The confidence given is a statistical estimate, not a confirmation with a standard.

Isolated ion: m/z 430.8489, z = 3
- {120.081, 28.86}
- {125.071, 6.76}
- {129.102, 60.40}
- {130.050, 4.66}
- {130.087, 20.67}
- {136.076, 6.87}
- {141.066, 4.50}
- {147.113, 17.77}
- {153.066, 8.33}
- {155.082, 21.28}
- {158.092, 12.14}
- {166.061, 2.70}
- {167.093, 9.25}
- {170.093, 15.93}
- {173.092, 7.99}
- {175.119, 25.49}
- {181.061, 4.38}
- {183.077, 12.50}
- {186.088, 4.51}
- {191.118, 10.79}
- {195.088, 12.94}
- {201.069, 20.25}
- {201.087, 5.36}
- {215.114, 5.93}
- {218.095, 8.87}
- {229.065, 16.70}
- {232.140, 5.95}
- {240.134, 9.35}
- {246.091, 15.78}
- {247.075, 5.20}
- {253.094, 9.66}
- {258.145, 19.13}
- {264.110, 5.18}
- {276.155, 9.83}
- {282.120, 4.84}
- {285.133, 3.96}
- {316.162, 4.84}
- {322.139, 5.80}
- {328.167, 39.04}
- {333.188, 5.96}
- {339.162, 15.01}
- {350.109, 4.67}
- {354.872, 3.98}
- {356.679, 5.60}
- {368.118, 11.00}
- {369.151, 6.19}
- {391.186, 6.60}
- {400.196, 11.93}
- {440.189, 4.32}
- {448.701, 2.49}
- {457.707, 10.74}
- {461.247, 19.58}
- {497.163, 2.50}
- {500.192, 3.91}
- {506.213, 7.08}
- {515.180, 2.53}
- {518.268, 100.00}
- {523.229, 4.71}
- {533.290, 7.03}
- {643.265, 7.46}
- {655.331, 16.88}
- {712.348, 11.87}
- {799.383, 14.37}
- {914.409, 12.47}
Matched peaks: 175.119 [y1 +R], 232.140 [y2 +G], 333.188 [y3 +T], 461.247 [y5 +GA], 518.268 [y6 +G], 655.331 [y7 +H], 328.167 [y7^2], 712.348 [y8 +G], 356.679 [y8^2], 799.383 [y9 +S], 400.196 [y9^2], 914.409 [y10 +D], 457.707 [y10^2], 523.229 [y11^2 +M], 246.091 [b2 +MN], 158.092 [y1-17], 215.114 [y2-17], 316.162 [y3-17], 391.186 [y9-18^2], 448.701 [y10-18^2], 229.065 [b2-17], 218.095 [a2], 155.082 [AT-18 internal], 167.093 [GH-28 internal], 173.092 [AT internal], 186.088 [GGA internal], 195.088 [GH internal], 247.075 [MD internal], 264.110 [SGH-18 internal], 282.120 [SGH internal]
ID: MNMDSGHGGATGR (0.99)
Modified residues: none; Calculated monoisotopic mass: 1289.5241 Da; Error: +0.6 ppm; From protein: Protease II (ptrB, Q73KS7); Protein positions: 651-663; Precursor neutral mass: 1289.525 Da

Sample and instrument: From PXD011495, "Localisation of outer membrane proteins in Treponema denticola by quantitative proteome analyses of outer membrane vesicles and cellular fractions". The sample derives from Treponema denticola ATCC 35405. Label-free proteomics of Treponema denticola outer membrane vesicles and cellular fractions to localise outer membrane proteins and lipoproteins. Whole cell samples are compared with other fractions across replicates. Experimental condition: strain: ATCC 35405. Proteins were subjected to digestion with trypsin. Instrument for these spectra: Q Exactive.